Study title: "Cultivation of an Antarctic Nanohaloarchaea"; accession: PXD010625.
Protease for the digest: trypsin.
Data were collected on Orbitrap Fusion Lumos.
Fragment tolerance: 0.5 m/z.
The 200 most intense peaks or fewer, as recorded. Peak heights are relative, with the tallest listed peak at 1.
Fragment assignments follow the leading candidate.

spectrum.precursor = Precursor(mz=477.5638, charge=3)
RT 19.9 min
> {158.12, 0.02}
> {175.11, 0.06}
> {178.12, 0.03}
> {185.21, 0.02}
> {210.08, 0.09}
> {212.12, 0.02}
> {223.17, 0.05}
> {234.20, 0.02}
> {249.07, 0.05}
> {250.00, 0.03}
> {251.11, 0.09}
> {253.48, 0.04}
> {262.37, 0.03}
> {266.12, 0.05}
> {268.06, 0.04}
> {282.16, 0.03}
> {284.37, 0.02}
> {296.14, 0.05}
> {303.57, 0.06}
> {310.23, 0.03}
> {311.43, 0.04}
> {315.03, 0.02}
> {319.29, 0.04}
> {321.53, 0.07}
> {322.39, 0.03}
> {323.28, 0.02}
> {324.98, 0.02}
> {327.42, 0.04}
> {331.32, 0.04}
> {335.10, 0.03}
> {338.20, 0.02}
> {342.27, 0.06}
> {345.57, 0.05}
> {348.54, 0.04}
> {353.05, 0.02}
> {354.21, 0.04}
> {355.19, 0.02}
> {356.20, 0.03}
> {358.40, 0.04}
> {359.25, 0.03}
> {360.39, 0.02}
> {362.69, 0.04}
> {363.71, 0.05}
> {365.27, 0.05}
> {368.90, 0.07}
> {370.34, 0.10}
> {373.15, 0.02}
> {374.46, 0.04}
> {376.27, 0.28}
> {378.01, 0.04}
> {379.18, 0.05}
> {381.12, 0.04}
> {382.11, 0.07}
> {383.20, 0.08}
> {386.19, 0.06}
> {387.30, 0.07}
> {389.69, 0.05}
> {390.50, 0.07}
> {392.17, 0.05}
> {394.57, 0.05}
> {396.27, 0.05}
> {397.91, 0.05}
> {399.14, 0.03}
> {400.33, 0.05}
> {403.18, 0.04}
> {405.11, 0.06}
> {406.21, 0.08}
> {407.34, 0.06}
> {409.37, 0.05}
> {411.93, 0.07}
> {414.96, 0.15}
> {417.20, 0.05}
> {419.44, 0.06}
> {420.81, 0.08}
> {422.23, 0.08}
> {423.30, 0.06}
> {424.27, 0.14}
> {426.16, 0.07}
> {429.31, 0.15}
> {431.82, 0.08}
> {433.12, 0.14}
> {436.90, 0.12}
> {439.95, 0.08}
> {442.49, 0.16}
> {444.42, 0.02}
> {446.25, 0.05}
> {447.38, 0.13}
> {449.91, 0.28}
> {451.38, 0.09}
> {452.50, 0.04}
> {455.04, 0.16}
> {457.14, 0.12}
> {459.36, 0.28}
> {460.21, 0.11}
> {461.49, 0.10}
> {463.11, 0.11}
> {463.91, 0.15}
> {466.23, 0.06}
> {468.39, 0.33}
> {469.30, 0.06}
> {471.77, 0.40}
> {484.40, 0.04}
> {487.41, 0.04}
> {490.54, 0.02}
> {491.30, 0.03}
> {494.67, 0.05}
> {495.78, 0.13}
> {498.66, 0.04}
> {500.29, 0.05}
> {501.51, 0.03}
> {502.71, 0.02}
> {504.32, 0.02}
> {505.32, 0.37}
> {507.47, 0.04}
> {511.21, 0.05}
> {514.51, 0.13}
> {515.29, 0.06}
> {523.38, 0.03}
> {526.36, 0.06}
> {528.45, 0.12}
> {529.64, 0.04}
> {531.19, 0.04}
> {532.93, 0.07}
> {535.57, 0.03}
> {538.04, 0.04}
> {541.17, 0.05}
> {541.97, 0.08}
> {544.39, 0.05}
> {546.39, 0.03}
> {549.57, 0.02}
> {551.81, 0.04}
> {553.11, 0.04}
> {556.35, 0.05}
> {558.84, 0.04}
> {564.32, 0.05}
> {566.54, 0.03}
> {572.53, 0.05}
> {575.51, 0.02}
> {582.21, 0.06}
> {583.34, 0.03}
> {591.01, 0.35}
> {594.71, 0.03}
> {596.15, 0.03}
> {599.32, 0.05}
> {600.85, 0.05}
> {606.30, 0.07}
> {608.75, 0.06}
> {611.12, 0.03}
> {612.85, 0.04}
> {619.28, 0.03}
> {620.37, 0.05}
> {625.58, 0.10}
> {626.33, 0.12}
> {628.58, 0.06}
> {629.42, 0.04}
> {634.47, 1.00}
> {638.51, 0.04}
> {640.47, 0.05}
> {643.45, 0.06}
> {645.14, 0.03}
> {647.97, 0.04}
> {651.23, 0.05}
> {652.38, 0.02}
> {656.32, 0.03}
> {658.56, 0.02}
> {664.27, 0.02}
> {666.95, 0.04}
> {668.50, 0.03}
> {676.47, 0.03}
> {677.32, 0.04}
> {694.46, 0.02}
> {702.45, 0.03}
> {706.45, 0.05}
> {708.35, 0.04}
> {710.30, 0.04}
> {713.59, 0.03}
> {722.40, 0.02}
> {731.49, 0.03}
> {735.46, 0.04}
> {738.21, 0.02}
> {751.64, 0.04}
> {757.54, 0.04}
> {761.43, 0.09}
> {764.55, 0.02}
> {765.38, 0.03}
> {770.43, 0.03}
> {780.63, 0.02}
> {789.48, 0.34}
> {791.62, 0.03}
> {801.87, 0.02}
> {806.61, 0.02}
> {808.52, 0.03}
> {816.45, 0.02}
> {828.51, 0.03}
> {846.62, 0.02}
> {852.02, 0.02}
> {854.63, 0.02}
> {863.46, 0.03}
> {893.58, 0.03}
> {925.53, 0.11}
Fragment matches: 376.27 [y4], 505.32 [y5 +E], 414.96 [y8^2 +GEH], 925.53 [y9 +P], 591.01 [y11^2 +VR], 634.47 [y12^2 +S], 251.11 [b2 +YS], 789.48 [b7], 528.45 [b9^2 +HE], 471.77 [p-18^3]
Sequences that fit:
- YSVRPGEHEGGSR (almost certain)
Molecular formula: C59H91N21O21 | Calculated monoisotopic mass: 1429.6698 Da | Precursor mass error: -0.2 ppm | Bond coverage: 7 of 12 | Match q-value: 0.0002 | Residues the ladder does not order: V3-R4, G6-E7, G10-R13